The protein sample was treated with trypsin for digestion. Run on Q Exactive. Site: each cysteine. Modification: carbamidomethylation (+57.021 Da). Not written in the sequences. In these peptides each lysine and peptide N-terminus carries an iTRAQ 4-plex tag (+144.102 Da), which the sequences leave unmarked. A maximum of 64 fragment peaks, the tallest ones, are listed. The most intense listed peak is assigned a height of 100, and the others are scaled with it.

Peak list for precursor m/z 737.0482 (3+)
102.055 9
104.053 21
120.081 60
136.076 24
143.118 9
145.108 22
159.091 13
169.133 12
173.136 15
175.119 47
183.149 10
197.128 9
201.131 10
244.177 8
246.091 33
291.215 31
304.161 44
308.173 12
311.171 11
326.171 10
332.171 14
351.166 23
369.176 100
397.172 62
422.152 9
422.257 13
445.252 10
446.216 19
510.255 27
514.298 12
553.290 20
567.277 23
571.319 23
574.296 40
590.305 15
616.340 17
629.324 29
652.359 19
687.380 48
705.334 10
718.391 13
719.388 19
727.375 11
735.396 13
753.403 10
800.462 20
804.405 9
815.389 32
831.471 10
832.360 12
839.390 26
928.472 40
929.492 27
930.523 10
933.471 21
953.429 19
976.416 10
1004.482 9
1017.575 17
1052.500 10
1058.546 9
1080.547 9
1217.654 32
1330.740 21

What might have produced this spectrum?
{"VSNELLEEAFSQFGPIER": "high"}

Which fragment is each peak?
102.055: E immonium, 120.081: F immonium, 145.108: whole tag, 175.119: y1, 244.177: b1, 304.161: y2, 445.252: b3, 514.298: y4, 571.319: y5, 574.296: b4, 687.380: b5, 705.334: y12++, 718.391: y6, 800.462: b6, 933.471: y8, 1058.546: b8, 1080.547: y9

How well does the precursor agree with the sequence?
The error is +2.0 ppm, given a calculated m/z of 737.0468.